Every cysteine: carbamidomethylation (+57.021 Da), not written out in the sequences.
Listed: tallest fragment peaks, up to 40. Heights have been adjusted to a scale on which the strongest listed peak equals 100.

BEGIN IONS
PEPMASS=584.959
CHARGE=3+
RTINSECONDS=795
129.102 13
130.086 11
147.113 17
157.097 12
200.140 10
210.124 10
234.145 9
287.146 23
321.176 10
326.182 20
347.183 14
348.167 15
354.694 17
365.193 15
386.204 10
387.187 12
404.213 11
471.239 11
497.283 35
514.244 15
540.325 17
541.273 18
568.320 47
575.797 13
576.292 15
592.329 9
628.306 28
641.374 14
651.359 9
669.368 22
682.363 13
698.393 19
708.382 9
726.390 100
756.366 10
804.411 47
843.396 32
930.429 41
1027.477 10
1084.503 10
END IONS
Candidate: (carb)-SRPLATGPSSQSHQEK
How sure: 99%
Modified residues: carbamylation on the N-terminus
Explained intensity: 74%
Bond coverage: 12 of 15
Taxon: Homo sapiens
Precursor neutral mass: 1751.855 Da
Residues the ladder does not order: S1-R2, P3-L4, Q14-E15
Identified fragments: 726.390 (b(7)+), 568.320 (b(5)+), 930.429 (y(8)+), 497.283 (b(4)+), 843.396 (y(7)+), 628.306 (y(5)+), 287.146 (b(2)+), 669.368 (b(6)+), 326.182 (b(6)-H2O++), 698.393 (a(7)+), 541.273 (y(4)+), 540.325 (a(5)+), 354.694 (b(7)-H2O++), 147.113 (y(1)+), 514.244 (y(9)++), 641.374 (a(6)+), 129.102 (y(1)-H2O+), 387.187 (y(3)-NH3+), 404.213 (y(3)+), 130.086 (y(1)-NH3+), 756.366 (y(6)+), 1027.477 (y(9)+), 386.204 (y(3)-H2O+), 1084.503 (y(10)+), 708.382 (b(7)-H2O+), 651.359 (b(6)-H2O+)

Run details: Origin (species): Homo sapiens. Recorded for this sample: clinical group: histologically normal; time: adult; material: CD4+ T cells; extract: basic reversed-phase peptide fractionation; method: basic reversed-phase fractionation, LTQ Orbitrap Elite; fraction: 10. Proteins were cut into peptides with trypsin. Fragment ions were generated by HCD.